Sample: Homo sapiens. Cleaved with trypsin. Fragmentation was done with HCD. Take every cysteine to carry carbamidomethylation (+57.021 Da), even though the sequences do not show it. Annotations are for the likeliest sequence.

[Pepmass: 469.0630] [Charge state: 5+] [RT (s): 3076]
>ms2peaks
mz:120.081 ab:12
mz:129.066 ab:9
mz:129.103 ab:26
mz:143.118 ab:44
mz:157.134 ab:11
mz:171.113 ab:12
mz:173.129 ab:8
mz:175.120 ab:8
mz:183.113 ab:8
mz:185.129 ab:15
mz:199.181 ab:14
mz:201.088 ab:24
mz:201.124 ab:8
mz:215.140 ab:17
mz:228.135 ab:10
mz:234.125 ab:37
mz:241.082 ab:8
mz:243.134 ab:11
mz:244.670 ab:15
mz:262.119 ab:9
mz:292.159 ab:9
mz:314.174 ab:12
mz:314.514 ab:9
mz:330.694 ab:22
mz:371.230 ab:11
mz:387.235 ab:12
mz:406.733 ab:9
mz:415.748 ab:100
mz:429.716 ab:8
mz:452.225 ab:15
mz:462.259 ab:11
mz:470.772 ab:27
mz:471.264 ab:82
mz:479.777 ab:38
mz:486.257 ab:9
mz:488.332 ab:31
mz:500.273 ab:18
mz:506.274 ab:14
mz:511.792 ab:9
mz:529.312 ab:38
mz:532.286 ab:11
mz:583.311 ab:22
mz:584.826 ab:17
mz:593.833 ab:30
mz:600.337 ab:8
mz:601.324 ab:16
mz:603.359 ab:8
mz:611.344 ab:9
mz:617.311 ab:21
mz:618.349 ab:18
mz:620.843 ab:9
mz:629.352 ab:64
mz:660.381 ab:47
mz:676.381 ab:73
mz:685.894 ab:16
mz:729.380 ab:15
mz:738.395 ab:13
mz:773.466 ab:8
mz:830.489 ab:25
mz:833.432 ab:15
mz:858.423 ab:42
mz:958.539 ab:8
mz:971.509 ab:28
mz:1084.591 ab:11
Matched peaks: 129.103 (y1-H2O) | 143.118 (int. GL-CO) | 157.134 (int. LA-CO) | 171.113 (int. GL) | 185.129 (int. LA) | 201.088 (int. AE) | 215.140 (int. LE-CO) | 228.135 (int. VQ) | 243.134 (int. LE) | 244.670 (y4 2+) | 292.159 (b5-H2O 2+) | 314.174 (int. LAE) | 330.694 (y6 2+) | 371.230 (b3) | 387.235 (y7 2+) | 415.748 (y8 2+) | 429.716 (b7 2+) | 470.772 (y9-H2O 2+) | 471.264 (y9-NH3 2+) | 479.777 (y9 2+) | 486.257 (b8 2+) | 488.332 (y4) | 500.273 (b4) | 529.312 (y10 2+) | 583.311 (b5-H2O) | 584.826 (y11-H2O 2+) | 593.833 (y11 2+) | 601.324 (b5) | 603.359 (y5) | 620.843 (y12-NH3 2+) | 629.352 (y12 2+) | 660.381 (y6) | 685.894 (y13 2+) | 729.380 (b6) | 738.395 (y20 3+) | 773.466 (y7) | 830.489 (y8) | 858.423 (b7) | 958.539 (y9) | 971.509 (b8) | 1084.591 (b9)
Leading candidate: KLEETQELLAEVQGLGDGKRK
Reliability: confident
Chemical formula: C100H173N29O35
Monoisotopic mass: 2340.2649 Da
Explained intensity: 74%
Measured neutral mass: 2340.279 Da